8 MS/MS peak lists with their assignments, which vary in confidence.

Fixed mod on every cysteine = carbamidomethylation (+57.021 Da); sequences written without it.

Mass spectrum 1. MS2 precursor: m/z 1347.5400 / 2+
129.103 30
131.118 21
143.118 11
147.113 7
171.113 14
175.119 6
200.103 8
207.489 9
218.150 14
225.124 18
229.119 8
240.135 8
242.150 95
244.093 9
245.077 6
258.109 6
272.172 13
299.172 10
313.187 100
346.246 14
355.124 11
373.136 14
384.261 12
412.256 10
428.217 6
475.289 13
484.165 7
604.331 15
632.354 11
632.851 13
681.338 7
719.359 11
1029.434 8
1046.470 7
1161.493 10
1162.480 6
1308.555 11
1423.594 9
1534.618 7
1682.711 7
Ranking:
- LQAVEDQEMQDFDS[Phospho]EEDEEKAK selected as M+1 (confidence 0.80)
- LQAVEDQ[Deamidated]EMQDFDS[Phospho]EEDEEKAK (confidence 0.10)
A deamidated peptide is hard to tell from a heavier isotope of the unmodified one.
Source protein: U3 small nucleolar RNA-associated protein 11 (NCU03133, Q7SDV7)
Observed mass: 2693.065 Da (M+1 peak)
Annotated peaks (first sequence):
* 129.103 = y1-H2O
* 143.118 = internal AV-CO
* 147.113 = y1
* 171.113 = internal AV
* 200.103 = internal QA
* 218.150 = y2
* 225.124 = b2-NH3
* 229.119 = internal VE
* 242.150 = b2
* 244.093 = internal DQ
* 245.077 = internal ED
* 258.109 = internal QE
* 299.172 = internal QAV
* 313.187 = b3
* 346.246 = y3
* 355.124 = internal EDQ-H2O
* 373.136 = internal EDQ
* 384.261 = a4
* 412.256 = b4
* 428.217 = internal QAVE
* 475.289 = y4
* 604.331 = y5
* 719.359 = y6
* 1046.470 = y9-H3PO4
* 1161.493 = y10-H3PO4
* 1308.555 = y11-H3PO4
* 1423.594 = y12-H3PO4

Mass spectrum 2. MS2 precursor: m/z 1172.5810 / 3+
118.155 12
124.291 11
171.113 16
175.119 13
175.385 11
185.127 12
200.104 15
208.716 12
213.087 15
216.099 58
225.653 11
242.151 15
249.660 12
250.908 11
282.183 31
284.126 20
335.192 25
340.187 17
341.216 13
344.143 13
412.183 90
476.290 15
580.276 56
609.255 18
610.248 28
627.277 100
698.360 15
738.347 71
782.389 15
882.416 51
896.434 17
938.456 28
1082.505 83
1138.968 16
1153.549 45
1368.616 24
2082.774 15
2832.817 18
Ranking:
- TNPDAQPIEVVEDIGALVADVSQAGSSLGTGGMSTK selected as M+1 (confidence 0.90)
PTMs: none
Backbone bonds with an ion: 9 of 35
Source protein: Glutamate 5-kinase (pro-4, Q7RYM2)
Observed mass: 3514.721 Da (M+1 peak)
Annotated peaks:
* 171.113 = internal IG
* 185.127 = internal AL
* 200.104 = internal AQ
* 213.087 = internal PD
* 216.099 = b2
* 242.151 = internal IGA
* 284.126 = internal PDA
* 335.192 = y3
* 340.187 = internal PIE
* 341.216 = internal GALV
* 344.143 = internal VED
* 412.183 = internal PDAQ
* 580.276 = y6
* 609.255 = b6-H2O
* 610.248 = b6-NH3
* 627.277 = b6
* 738.347 = y8
* 938.456 = y10
* 1082.505 = y12
* 1153.549 = y13
* 1368.616 = y15

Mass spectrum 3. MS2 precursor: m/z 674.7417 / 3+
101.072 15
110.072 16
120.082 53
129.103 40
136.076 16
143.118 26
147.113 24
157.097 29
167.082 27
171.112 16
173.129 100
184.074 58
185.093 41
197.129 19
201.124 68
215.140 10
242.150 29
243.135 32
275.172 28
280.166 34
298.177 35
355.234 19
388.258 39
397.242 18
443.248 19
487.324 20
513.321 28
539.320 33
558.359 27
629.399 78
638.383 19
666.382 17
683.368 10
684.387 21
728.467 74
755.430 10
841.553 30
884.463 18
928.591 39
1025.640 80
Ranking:
- TVLEIGAAAGLPSLVAAVLGAK selected as M+1 (confidence 0.99)
PTMs: none
Backbone bonds with an ion: 14 of 21
Source protein: Protein N-terminal and lysine N-methyltransferase efm7 (nnt-1, Q7S634)
Observed mass: 2021.203 Da (M+1 peak)
Annotated peaks:
* 129.103 = y1-H2O
* 143.118 = internal IG-CO
* 147.113 = y1
* 157.097 = internal PS-CO
* 167.082 = internal PS-H2O
* 171.112 = internal IG
* 173.129 = a2
* 185.093 = internal PS
* 201.124 = b2
* 215.140 = internal LE-CO
* 242.150 = internal IGA
* 243.135 = internal LE
* 275.172 = y3
* 280.166 = internal LPS-H2O
* 298.177 = internal LPS
* 355.234 = internal LVAA
* 388.258 = y4
* 397.242 = internal PSLV
* 443.248 = b4
* 487.324 = y5
* 513.321 = y11++
* 539.320 = internal PSLVAA
* 558.359 = y6
* 629.399 = y7
* 666.382 = b7-H2O
* 684.387 = b7
* 728.467 = y8
* 755.430 = b8
* 841.553 = y9
* 928.591 = y10
* 1025.640 = y11

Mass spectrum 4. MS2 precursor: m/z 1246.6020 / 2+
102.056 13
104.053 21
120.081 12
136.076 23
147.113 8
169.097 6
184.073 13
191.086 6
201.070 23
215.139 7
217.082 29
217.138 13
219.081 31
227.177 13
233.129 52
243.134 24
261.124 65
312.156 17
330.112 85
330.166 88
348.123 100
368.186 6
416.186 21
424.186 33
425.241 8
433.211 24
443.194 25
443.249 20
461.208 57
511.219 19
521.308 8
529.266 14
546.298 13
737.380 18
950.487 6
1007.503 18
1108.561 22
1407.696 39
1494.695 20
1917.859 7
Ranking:
- MSELLPYYSPAMTGGGVSENFLK selected as M+1 (confidence 0.90)
PTMs: none
Backbone bonds with an ion: 10 of 22
Source protein: Signal recognition particle sec65 subunit (NCU03485, Q1K4M2)
Observed mass: 2491.189 Da (M+1 peak)
Annotated peaks:
* 102.056 = immonium E
* 104.053 = immonium M
* 120.081 = immonium F
* 136.076 = immonium Y
* 147.113 = y1
* 169.097 = internal PA
* 191.086 = a2
* 201.070 = b2-H2O
* 215.139 = internal EL-CO
* 217.082 = internal SE
* 219.081 = b2
* 227.177 = internal LL
* 233.129 = internal PY-CO
* 243.134 = internal EL
* 261.124 = internal PY
* 312.156 = internal SEL-H2O
* 330.112 = b3-H2O
* 330.166 = internal SEL
* 348.123 = b3
* 424.186 = internal PYY
* 433.211 = a4
* 443.194 = b4-H2O
* 443.249 = internal SELL
* 461.208 = b4
* 511.219 = internal PYYS
* 521.308 = y4
* 737.380 = y6
* 950.487 = y9
* 1007.503 = y10
* 1108.561 = y11
* 1407.696 = y14

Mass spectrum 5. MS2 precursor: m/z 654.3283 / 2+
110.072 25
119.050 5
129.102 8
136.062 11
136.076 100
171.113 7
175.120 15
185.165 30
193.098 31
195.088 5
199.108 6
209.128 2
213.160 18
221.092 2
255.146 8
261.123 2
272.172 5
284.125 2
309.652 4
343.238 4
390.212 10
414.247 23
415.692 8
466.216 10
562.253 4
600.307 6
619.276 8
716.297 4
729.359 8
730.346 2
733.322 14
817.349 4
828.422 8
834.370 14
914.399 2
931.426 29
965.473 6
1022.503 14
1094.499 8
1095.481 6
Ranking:
- VIYPTNGGDNTR selected as M+1 (confidence 0.99)
PTMs: none
Backbone bonds with an ion: 8 of 11
Source protein: Aflatoxin B1 aldehyde reductase member 2 (NCU07240, V5ILS1)
Observed mass: 1306.642 Da (M+1 peak)
Annotated peaks:
* 136.076 = immonium Y
* 171.113 = internal PT-CO
* 175.120 = y1
* 185.165 = a2
* 199.108 = internal PT
* 213.160 = b2
* 261.123 = internal YP
* 390.212 = y3
* 466.216 = y9++
* 562.253 = y5
* 619.276 = y6
* 716.297 = y7-NH3
* 733.322 = y7
* 817.349 = y8-NH3
* 834.370 = y8
* 914.399 = y9-NH3
* 931.426 = y9
* 1094.499 = y10

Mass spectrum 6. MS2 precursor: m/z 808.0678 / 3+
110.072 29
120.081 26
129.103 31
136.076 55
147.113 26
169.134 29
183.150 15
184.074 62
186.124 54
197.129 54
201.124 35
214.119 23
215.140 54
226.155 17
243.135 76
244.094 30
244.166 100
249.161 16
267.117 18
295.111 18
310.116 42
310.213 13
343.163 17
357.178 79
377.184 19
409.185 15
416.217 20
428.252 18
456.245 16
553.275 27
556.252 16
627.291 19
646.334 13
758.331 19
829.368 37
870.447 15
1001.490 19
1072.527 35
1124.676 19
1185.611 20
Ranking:
- IENVYMASTNLIAMAFVHGDPK selected as M+1 (confidence 0.80)
- IENVYMASTN[Deamidated]LIAMAFVHGDPK (confidence 0.15)
A deamidated peptide is hard to tell from a heavier isotope of the unmodified one.
Source protein: Long-chain-fatty-acid-CoA ligase 1 (NCU01654, Q7RWZ6)
Observed mass: 2421.182 Da (M+1 peak)
Annotated peaks (first sequence):
* 110.072 = immonium H
* 120.081 = immonium F
* 129.103 = y1-H2O
* 136.076 = immonium Y
* 147.113 = y1
* 186.124 = internal NV-CO
* 214.119 = internal NV
* 215.140 = a2
* 226.155 = y2-H2O
* 243.135 = b2
* 244.094 = internal EN
* 244.166 = y2
* 267.117 = internal YM-CO
* 295.111 = internal YM
* 310.116 = internal HGD
* 343.163 = internal ENV
* 357.178 = b3
* 377.184 = internal NVY
* 409.185 = internal VHGD
* 416.217 = y4
* 428.252 = a4
* 456.245 = b4
* 553.275 = y5
* 870.447 = y8
* 1001.490 = y9
* 1072.527 = y10
* 1185.611 = y11

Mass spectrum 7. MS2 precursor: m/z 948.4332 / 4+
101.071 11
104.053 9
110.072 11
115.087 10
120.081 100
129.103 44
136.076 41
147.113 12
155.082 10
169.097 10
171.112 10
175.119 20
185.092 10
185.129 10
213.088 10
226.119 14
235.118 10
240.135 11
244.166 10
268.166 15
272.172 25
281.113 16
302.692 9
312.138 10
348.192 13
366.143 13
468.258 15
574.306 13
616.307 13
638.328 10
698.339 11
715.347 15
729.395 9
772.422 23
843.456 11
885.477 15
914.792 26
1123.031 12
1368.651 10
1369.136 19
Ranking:
- LAT[Phospho]PMGSTTIPHEQPAGRPGAQGYSASGASDSSAAHSR selected as M+2 (confidence 0.50)
Observed mass: 3789.704 Da (M+2 peak)
Annotated peaks:
* 101.071 = immonium Q
* 104.053 = immonium M
* 110.072 = immonium H
* 136.076 = immonium Y
* 175.119 = y1
* 185.129 = b2
* 226.119 = internal PAG
* 268.166 = b3-H3PO4
* 366.143 = b3
* 715.347 = y7
* 1123.031 = y24++
* 1368.651 = y28++

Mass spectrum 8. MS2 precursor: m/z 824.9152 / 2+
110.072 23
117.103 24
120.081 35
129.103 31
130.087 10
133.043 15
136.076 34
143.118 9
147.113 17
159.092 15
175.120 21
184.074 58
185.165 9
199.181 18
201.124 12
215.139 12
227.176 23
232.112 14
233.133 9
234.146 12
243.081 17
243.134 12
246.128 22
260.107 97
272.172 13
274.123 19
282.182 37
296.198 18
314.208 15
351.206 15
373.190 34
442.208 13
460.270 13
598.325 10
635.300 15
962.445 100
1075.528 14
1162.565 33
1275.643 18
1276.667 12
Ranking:
- VCIISLPTEMMTPR selected as M+1 (confidence 0.99)
PTMs: only the fixed ones
Backbone bonds with an ion: 8 of 13
Source protein: Ribosomal RNA-processing protein 12 (NCU01675, Q1K5H7)
Observed mass: 1647.816 Da (M+1 peak)
Annotated peaks:
* 133.043 = immonium C(cam)
* 175.120 = y1
* 232.112 = a2
* 260.107 = b2
* 272.172 = y2
* 296.198 = internal IIS-H2O
* 314.208 = internal IIS
* 373.190 = b3
* 635.300 = y5
* 962.445 = y8
* 1075.528 = y9
* 1162.565 = y10
* 1275.643 = y11

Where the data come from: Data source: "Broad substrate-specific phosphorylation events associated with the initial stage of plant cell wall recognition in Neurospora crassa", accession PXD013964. In terms of species, the sample is from Neurospora crassa. The peptides come from proteins digested with trypsin. Note that the instrument was Q Exactive.